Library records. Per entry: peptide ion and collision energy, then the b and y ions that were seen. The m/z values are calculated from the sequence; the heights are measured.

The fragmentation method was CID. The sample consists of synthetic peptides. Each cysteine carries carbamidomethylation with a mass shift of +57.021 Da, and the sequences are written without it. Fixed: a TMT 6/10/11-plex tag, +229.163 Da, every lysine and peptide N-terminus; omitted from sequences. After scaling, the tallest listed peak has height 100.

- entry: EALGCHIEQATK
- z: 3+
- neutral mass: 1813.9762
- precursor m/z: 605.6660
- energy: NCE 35
(359.2128, 2%) = b1
(376.2757, 19%) = y1
(430.2499, 3%) = b2
(449.2261, 92%) = b6 2+
(459.7765, 3%) = y6 2+
(477.3234, 53%) = y2
(505.7682, 65%) = b7 2+
(528.3060, 6%) = y7 2+
(543.3340, 6%) = b3
(548.3605, 45%) = y3
(570.2895, 100%) = b8 2+
(634.3188, 71%) = b9 2+
(636.8320, 3%) = y9 2+
(669.8373, 66%) = b10 2+
(676.4191, 41%) = y4
(693.3741, 1%) = y10 2+
(720.3611, 5%) = b11 2+
(728.8926, 3%) = y11 2+
(760.3861, 42%) = b5
(805.4617, 79%) = y5
(897.4450, 18%) = b6
(918.5458, 13%) = y6
(1010.5291, 3%) = b7
(1139.5717, 1%) = b8

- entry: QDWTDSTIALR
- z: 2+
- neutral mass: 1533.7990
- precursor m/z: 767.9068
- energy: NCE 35
(288.2030, 5%) = y2
(330.7056, 24%) = y6 2+
(359.2401, 46%) = y3
(472.3242, 22%) = y4
(473.2557, 16%) = b2
(531.7825, 3%) = y9 2+
(573.3719, 8%) = y5
(589.2960, 8%) = y10 2+
(659.3350, 8%) = b3
(660.4039, 49%) = y6
(760.3827, 46%) = b4
(775.4308, 5%) = y7
(875.4097, 62%) = b5
(876.4785, 32%) = y8
(962.4417, 22%) = b6
(1062.5579, 97%) = y9
(1063.4894, 54%) = b7
(1176.5735, 100%) = b8
(1177.5848, 30%) = y10
(1247.6106, 43%) = b9
(1360.6946, 38%) = b10

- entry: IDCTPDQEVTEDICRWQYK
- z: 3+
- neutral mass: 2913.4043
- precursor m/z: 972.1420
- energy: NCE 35
(343.2543, 14%) = b1
(376.2757, 33%) = y1
(427.2421, 2%) = y4 2+
(458.2812, 45%) = b2
(505.2927, 6%) = y5 2+
(539.3391, 20%) = y2
(585.3080, 8%) = y6 2+
(618.3119, 18%) = b3
(641.8500, 100%) = y7 2+
(667.3976, 14%) = y3
(699.3635, 27%) = y8 2+
(719.3596, 31%) = b4
(763.8848, 8%) = y9 2+
(814.4086, 20%) = y10 2+
(816.4123, 6%) = b5
(853.4769, 31%) = y4
(863.9429, 22%) = y11 2+
(928.4641, 24%) = y12 2+
(931.4393, 92%) = b6
(992.4934, 71%) = y13 2+
(1009.5781, 6%) = y5
(1031.4746, 14%) = b15 2+
(1050.0070, 6%) = y14 2+
(1059.4978, 12%) = b7
(1098.5333, 63%) = y15 2+
(1124.5143, 8%) = b16 2+
(1149.0571, 16%) = y16 2+
(1169.6088, 10%) = y6
(1188.5404, 35%) = b8
(1229.0724, 76%) = y17 2+
(1270.0752, 10%) = b18 2+
(1282.6927, 16%) = y7
(1286.5859, 39%) = y18 2+
(1287.6089, 27%) = b9
(1388.6565, 4%) = b10
(1397.7197, 8%) = y8
(1517.6991, 6%) = b11
(1526.7623, 4%) = y9
(1627.8099, 6%) = y10
(1632.7261, 22%) = b12
(1726.8784, 2%) = y11
(1745.8101, 2%) = b13

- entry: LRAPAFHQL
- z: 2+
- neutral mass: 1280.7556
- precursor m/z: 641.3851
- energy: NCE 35
(260.1605, 3%) = y2
(343.2543, 2%) = b1
(397.2194, 8%) = y3
(443.2790, 6%) = b6 2+
(499.3554, 7%) = b2
(511.8085, 99%) = b7 2+
(544.2878, 3%) = y4
(570.3925, 6%) = b3
(575.8378, 100%) = b8 2+
(712.3777, 6%) = y6
(738.4824, 8%) = b5
(783.4148, 3%) = y7
(885.5508, 31%) = b6
(939.5159, 4%) = y8
(1022.6097, 27%) = b7

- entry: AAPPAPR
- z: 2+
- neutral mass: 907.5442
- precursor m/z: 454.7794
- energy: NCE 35
(175.1190, 12%) = y1
(269.1608, 1%) = y5 2+
(272.1717, 12%) = y2
(301.2073, 37%) = b1
(343.2088, 3%) = y3
(372.2444, 73%) = b2
(440.2616, 19%) = y4
(469.2972, 6%) = b3
(537.3143, 62%) = y5
(566.3500, 6%) = b4
(608.3515, 32%) = y6
(637.3871, 100%) = b5
(734.4398, 4%) = b6

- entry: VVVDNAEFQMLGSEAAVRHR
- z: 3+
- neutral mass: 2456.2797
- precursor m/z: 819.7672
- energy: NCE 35
(284.1773, 1%) = y4 2+
(312.1779, 7%) = y2
(329.2386, 14%) = b1
(355.2144, 8%) = y6 2+
(428.3070, 16%) = b2
(463.2518, 1%) = y8 2+
(468.2790, 2%) = y3
(491.7625, 3%) = y9 2+
(527.3754, 13%) = b3
(548.3045, 3%) = y10 2+
(567.3474, 1%) = y4
(613.8248, 11%) = y11 2+
(638.3845, 3%) = y5
(642.4024, 42%) = b4
(677.8541, 2%) = y12 2+
(709.4216, 6%) = y6
(751.3882, 26%) = y13 2+
(756.4453, 17%) = b5
(827.4824, 14%) = b6
(838.4642, 3%) = y7
(851.4281, 5%) = y15 2+
(908.4496, 100%) = y16 2+
(925.4962, 4%) = y8
(956.5250, 53%) = b7
(965.9631, 31%) = y17 2+
(982.5177, 8%) = y9
(1015.4973, 35%) = y18 2+
(1065.0315, 72%) = y19 2+
(1073.5619, 31%) = b18 2+
(1095.6018, 4%) = y10
(1103.5934, 10%) = b8
(1142.0913, 76%) = b19 2+
(1226.6422, 2%) = y11
(1231.6520, 9%) = b9
(1362.6925, 4%) = b10
(1475.7766, 2%) = b11
(1532.7980, 1%) = b12
(1748.8727, 2%) = b14